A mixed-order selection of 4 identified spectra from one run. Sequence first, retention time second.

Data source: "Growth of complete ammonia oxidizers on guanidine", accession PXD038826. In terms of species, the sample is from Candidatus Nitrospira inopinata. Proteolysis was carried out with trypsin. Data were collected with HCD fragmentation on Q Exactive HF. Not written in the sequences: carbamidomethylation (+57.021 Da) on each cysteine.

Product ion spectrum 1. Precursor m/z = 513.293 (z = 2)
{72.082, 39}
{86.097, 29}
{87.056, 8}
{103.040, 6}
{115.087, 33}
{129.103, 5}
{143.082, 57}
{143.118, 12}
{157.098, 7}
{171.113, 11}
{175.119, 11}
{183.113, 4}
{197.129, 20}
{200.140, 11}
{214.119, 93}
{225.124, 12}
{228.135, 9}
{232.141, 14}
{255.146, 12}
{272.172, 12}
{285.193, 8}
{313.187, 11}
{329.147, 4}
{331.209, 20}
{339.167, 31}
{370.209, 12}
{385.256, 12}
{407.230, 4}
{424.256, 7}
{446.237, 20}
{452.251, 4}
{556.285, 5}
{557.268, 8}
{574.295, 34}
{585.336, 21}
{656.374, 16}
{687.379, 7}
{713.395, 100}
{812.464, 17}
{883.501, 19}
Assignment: (+43.01)-VAVGAAELPR
Assignment confidence: 0.90
Identified fragments:
y1	175.119
y2	272.172
y3	385.256
y5	585.336
y6	656.374
y7	713.395
y8	812.464
y9	883.501
b1	143.082
b2	214.119
b3	313.187
b4	370.209
y2-NH3	255.146
a1	115.087
a3	285.193
VG-CO internal	129.103
AV-CO internal	143.118
VG internal	157.098
AV internal	171.113
AVG internal	228.135
GAAE internal	329.147
imm V	72.082
imm L/I	86.097
Eluted at 41.8 min

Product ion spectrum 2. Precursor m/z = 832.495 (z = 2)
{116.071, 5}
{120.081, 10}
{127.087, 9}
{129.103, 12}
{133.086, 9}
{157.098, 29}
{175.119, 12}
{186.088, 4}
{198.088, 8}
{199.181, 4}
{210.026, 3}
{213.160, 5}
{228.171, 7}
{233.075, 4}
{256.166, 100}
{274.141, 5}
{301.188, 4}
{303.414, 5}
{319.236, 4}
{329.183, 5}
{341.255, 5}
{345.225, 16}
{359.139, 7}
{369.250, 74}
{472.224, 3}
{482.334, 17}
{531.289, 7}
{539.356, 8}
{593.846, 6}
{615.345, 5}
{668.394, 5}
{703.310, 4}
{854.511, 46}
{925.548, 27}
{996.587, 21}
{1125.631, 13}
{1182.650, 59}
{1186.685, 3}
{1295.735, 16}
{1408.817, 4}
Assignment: (+43.01)-LVLIGEAAPLIADAVR
Assignment confidence: 0.90
Identified fragments:
y1	175.119
y3	345.225
y5	531.289
y8	854.511
y9	925.548
y10	996.587
y11	1125.631
y12	1182.650
y13	1295.735
y14	1408.817
b1	157.098
b2	256.166
b3	369.250
b4	482.334
b5	539.356
b6	668.394
a1	129.103
a2	228.171
a3	341.255
VL internal	213.160
Eluted at 91.0 min

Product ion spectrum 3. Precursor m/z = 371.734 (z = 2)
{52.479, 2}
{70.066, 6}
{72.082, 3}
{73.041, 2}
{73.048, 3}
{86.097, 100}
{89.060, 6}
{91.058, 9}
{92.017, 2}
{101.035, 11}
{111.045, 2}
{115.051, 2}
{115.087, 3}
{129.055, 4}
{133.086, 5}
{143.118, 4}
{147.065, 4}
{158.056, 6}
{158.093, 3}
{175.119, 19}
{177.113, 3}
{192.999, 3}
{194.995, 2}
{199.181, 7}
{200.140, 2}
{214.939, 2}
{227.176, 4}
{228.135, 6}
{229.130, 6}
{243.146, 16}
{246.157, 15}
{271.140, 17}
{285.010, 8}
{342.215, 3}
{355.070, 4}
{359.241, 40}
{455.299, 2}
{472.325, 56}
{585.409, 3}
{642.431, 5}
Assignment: (+43.01)-GGLLLAR
Assignment confidence: 0.90
Identified fragments:
y1	175.119
y2	246.157
y3	359.241
y4	472.325
y5	585.409
y6	642.431
b1	101.035
b2	158.056
b3	271.140
y1-NH3	158.093
y2-NH3	229.130
y3-NH3	342.215
y4-NH3	455.299
a1	73.041
a3	243.146
LL-CO internal	199.181
LL internal	227.176
imm L/I	86.097
Eluted at 40.4 min

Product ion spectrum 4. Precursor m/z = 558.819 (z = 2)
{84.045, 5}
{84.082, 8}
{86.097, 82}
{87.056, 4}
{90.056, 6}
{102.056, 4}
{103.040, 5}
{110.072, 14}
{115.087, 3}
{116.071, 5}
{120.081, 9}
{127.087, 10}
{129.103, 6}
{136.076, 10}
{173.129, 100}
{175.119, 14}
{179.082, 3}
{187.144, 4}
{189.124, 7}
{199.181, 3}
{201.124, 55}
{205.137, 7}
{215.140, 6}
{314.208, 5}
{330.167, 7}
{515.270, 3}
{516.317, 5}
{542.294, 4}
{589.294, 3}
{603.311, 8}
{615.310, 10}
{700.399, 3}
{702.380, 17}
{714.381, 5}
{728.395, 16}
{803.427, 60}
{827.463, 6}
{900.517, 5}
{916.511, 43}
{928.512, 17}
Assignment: SLITVREEVA
Assignment confidence: 0.99
Identified fragments:
y1	90.056
y2	189.124
y5	603.311
y6	702.380
y7	803.427
y8	916.511
b2	201.124
b3	314.208
b8	928.512
a2	173.129
a8	900.517
IT-CO internal	187.144
IT internal	215.140
imm E-H2O	84.045
imm L/I	86.097
imm E	102.056
Eluted at 29.6 min